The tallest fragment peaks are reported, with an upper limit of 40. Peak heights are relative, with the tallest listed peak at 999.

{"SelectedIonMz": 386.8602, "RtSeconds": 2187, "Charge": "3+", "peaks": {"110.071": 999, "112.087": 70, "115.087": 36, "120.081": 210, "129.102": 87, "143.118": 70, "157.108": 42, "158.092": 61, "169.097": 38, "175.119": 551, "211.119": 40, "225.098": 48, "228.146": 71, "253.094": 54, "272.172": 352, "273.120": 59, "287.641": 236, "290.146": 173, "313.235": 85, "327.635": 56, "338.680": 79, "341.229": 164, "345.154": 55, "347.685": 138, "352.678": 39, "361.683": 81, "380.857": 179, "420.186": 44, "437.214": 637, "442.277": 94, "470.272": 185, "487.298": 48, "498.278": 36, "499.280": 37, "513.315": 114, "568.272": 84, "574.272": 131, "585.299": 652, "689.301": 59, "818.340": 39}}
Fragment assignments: 175.119 -> y1; 290.146 -> y2; 437.214 -> y3; 574.272 -> y4; 287.641 -> y4^2; 689.301 -> y5; 345.154 -> y5^2; 818.340 -> y6; 228.146 -> b2; 341.229 -> b3; 470.272 -> b4; 585.299 -> b5; 361.683 -> b6^2; 157.108 -> y1-H2O; 158.092 -> y1-NH3; 273.120 -> y2-NH3; 420.186 -> y3-NH3; 211.119 -> b2-NH3; 568.272 -> b5-NH3; 352.678 -> b6-H2O^2; 313.235 -> a3; 442.277 -> a4; 380.857 -> p-H2O^3; 225.098 -> int. DH-CO; 253.094 -> int. DH; 110.071 -> immonium H; 112.087 -> immonium R-NH3; 120.081 -> immonium F
Call: RAIEDHFDR - 0.99
Monoisotopic mass: 1157.5578 Da
Share of listed intensity explained: 82%
Source protein: UTP--glucose-1-phosphate uridylyltransferase (galU, A0A857DMG5)
Taxon: Dehalobacter restrictus
Precursor neutral mass: 1157.559 Da
Order not shown by the fragments: R1-A2

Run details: In terms of species, the sample is from Dehalobacter restrictus. Proteolysis: trypsin. Fragmentation: HCD; instrument: Orbitrap Exploris 480.